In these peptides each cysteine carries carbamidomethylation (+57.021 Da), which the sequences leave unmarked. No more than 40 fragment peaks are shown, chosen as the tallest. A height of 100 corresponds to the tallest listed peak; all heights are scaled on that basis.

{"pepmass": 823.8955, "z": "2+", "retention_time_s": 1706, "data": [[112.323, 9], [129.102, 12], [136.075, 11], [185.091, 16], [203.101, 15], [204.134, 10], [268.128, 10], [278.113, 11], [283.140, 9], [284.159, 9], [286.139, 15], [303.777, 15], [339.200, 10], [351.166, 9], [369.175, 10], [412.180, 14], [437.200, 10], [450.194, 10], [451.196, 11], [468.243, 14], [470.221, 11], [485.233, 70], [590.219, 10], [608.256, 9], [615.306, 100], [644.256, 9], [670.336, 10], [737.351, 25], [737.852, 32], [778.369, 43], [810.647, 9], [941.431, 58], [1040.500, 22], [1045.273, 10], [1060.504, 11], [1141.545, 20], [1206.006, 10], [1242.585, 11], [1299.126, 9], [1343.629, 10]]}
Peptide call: TTTTTTVYYPGQEGK
P(correct): 0.99
Theoretical neutral mass: 1645.7835 Da
Precursor mass error: -4.3 ppm
Share of listed intensity explained: 51%
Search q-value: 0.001
Termini: one end was not made by the enzyme
Fragment matches: [(615.306, "y6"), (941.431, "y8"), (778.369, "y7"), (1040.500, "y9"), (1141.545, "y10"), (185.091, "b2-H2O"), (286.139, "b3-H2O"), (203.101, "b2"), (412.180, "int. PGQE"), (129.102, "y1-H2O"), (1242.585, "y11"), (136.075, "Y immonium"), (1343.629, "y12"), (204.134, "y2"), (283.140, "int. PGQ")]

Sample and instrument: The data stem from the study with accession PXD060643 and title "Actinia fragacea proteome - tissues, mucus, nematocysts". The origin of the sample is Actinia fragacea. Experimental condition: extract: SDT buffer protein extract, trypsin digest. Peptides were generated by digestion with trypsin. Acquisition details: instrument Q Exactive HF, fragmentation HCD.